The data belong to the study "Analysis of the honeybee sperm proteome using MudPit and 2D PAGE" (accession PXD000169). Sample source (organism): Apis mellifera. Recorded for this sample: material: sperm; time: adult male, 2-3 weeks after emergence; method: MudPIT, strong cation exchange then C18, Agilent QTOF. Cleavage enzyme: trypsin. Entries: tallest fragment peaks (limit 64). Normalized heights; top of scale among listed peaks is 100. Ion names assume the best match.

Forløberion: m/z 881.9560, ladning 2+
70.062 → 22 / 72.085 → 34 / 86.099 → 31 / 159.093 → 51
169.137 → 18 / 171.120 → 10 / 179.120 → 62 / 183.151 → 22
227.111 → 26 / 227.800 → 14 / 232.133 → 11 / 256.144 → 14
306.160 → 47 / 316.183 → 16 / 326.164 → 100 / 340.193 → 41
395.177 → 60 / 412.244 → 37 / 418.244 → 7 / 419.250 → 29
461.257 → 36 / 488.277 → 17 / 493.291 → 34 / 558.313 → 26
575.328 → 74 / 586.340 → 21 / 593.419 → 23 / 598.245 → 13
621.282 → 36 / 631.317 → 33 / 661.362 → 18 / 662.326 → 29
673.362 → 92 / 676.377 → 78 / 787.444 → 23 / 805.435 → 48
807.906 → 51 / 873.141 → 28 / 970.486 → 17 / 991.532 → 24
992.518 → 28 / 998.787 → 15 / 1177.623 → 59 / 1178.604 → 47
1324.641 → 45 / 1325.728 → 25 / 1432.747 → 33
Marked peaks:
m/z 232.133: y2 +GR
m/z 575.328: y5 +PFV
m/z 676.377: y6 +T
m/z 805.435: y7 +E
m/z 991.532: y8 +W
m/z 1177.623: y10 +SV
m/z 1324.641: y11 +F
m/z 326.164: b3 +VPE
m/z 586.340: b5 +LF
m/z 673.362: b6 +S
m/z 1432.747: b12
m/z 461.257: y4-17
m/z 558.313: y5-17
m/z 787.444: y7-18
m/z 179.120: b2-18
m/z 169.137: a2
m/z 340.193: internal PEL
m/z 86.099: immonium L/I
m/z 159.093: immonium W
Rank 1: VPELFSVWETPFVGR, 99%
Modified residues: none | Theoretical neutral mass: 1761.9090 Da | Mass error: -6.6 ppm | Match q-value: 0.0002 | Protein: Uncharacterized protein LOC100576320 (100576320, A0A7M7GMT6) | Protein positions: 174-188 | Neutral mass: 1761.897 Da | Specificity: one end was not made by the enzyme